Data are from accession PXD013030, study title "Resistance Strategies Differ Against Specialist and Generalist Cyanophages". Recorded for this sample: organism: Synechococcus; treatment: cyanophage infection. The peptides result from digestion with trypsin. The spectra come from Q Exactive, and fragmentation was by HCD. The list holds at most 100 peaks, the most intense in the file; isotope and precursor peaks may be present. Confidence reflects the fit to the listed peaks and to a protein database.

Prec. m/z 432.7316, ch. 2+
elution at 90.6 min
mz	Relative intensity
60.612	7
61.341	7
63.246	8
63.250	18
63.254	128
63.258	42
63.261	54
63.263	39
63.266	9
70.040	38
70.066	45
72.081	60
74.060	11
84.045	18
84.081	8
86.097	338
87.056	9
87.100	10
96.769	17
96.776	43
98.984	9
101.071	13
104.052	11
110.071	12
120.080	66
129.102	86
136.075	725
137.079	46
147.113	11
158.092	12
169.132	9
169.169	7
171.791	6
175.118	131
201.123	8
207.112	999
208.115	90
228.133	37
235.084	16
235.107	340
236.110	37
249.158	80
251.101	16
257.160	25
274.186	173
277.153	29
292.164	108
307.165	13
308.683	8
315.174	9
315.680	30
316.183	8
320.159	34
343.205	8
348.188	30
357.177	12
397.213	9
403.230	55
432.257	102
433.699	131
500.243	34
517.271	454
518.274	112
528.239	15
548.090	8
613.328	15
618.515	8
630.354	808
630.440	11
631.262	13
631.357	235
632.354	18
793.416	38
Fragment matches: 175.118 -> y1+ +R, 274.186 -> y2+ +V, 403.230 -> y3+ +E, 517.271 -> y4+ +N, 630.354 -> y5+ +L, 315.680 -> y5++, 793.416 -> y6+ +Y, 397.213 -> y6++, 235.107 -> b2+ +AY, 348.188 -> b3+ +L, 158.092 -> y1-NH3+, 257.160 -> y2-NH3+, 500.243 -> y4-NH3+, 613.328 -> y5-NH3+, 307.165 -> y5-NH3++, 207.112 -> a2+, 228.133 -> internal LN, 249.158 -> internal YL-CO, 277.153 -> internal YL, 357.177 -> internal LNE, 72.081 -> Imm-V, 84.045 -> Imm-E-H2O, 86.097 -> Imm-L/I, 87.056 -> Imm-N, 136.075 -> Imm-Y, 87.100 -> Imm-L/I M+1, 137.079 -> Imm-Y M+1, 208.115 -> a2+ M+1, 236.110 -> b2+ M+1, 316.183 -> y5++ M+1, 518.274 -> y4+ M+1, 631.357 -> y5+ M+1, 632.354 -> y5+ M+2
Possible peptides:
- AYLNEVR [very high, 99%]
Mods: none; Elemental formula: C38H61N11O12; Monoisotopic mass: 863.4501 Da; Mass error: -1.7 ppm; Measured neutral mass: 863.449 Da; Residues whose order the peaks leave open: none